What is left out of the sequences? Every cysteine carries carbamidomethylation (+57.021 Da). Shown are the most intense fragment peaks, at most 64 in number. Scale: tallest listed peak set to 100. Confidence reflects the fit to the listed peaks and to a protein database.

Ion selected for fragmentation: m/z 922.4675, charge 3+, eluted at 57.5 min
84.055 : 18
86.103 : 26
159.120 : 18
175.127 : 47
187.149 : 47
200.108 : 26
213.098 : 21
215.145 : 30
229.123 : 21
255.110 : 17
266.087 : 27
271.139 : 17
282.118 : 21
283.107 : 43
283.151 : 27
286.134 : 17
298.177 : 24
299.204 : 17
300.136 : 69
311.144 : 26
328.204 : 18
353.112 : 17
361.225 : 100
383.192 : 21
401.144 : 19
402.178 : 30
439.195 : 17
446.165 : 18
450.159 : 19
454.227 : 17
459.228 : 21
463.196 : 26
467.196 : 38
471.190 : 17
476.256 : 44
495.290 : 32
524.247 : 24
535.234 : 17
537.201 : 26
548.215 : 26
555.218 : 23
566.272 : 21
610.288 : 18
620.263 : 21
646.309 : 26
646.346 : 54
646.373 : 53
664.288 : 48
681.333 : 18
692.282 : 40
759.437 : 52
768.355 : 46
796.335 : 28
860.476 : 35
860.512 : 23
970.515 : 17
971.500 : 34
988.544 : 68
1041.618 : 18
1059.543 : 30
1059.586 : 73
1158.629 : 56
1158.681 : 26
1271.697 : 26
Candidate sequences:
  NGQYFVSPDNGTLTLVAQTLGIDSVR	0.90
Modifications: none | Elemental formula: C121H193N33O41 | Theoretical neutral mass: 2764.4032 Da | Mass error: -8.1 ppm | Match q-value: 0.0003 | Measured neutral mass: 2764.381 Da
Peak annotations: internal-ID at 229.12 | b3-18 at 282.12 | b3-17 at 283.11 | b3 at 300.14 | internal-YF at 311.14 | y3 at 361.23 | internal-QYF at 439.20 | b4-17 at 446.17 | y4-17 at 459.23 | b4 at 463.20 | y4 at 476.26 | y6 at 646.35 | b6-17 at 692.28 | y7 at 759.44 | b7 at 796.34 | y8 at 860.48 | y9-18 at 970.52 | y9-17 at 971.50 | y9 at 988.54 | y10 at 1059.59 | y11 at 1158.63 | y12 at 1271.70

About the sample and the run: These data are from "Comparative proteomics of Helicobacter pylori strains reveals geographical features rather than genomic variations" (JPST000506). The sample: organism: Helicobacter pylori. The digesting enzyme was trypsin.